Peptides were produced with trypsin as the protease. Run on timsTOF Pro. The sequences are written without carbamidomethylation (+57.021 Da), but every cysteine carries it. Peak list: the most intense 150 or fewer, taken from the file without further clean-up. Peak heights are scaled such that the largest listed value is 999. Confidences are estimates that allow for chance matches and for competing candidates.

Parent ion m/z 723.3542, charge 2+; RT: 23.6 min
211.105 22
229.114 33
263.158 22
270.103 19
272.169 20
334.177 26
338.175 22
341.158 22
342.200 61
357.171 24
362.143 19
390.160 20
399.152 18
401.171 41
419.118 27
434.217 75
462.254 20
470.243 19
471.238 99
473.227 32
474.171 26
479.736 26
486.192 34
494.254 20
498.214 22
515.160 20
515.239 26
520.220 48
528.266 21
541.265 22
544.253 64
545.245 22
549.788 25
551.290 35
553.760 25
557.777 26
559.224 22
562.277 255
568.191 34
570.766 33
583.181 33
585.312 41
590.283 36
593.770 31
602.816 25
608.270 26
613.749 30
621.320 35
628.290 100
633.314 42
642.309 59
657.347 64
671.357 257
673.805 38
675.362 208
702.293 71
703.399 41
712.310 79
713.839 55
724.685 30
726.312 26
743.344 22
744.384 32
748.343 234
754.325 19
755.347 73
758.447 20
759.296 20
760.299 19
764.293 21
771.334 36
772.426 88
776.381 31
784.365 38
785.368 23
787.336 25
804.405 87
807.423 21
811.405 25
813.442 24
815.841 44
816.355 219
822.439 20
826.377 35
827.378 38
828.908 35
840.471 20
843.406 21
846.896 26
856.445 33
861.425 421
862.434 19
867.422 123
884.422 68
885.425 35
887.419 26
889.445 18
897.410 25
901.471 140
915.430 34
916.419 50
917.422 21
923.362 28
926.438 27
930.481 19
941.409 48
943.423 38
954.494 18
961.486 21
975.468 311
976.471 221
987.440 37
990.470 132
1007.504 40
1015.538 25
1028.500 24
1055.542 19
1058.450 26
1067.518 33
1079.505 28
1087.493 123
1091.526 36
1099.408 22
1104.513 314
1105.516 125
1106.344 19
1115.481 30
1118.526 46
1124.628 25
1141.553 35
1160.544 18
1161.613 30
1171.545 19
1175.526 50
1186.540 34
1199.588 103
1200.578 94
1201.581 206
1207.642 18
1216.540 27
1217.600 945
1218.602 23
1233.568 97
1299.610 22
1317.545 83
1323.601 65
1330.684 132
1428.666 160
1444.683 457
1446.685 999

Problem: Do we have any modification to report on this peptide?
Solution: Nope.

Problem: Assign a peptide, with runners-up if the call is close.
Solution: DILENGEIQTGEK
ID confidence: almost certain

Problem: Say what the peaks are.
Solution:
  211.105 b2-H2O
  229.114 b2
  342.200 b3
  434.217 y4
  471.238 b4
  479.736 y9-NH3^2
  544.253 y10-NH3^2
  545.245 y5-NH3
  562.277 y5
  642.309 b6
  657.347 y6-H2O
  675.362 y6
  754.325 b7-NH3
  771.334 b7
  804.405 y7
  843.406 y8-H2O
  861.425 y8
  862.434 y8+i
  867.422 b8-NH3
  884.422 b8
  885.425 b8+i
  975.468 y9
  976.471 y9+i
  1087.493 y10-NH3
  1104.513 y10
  1105.516 y10+i
  1199.588 y11-H2O
  1217.600 y11
  1218.602 y11+i
  1299.610 b12
  1330.684 y12
Probably mixed in: LTDQELDETIDR (2+, m/z 724.35): y5 633.314, y6 748.343, y8 990.470, y9 1118.526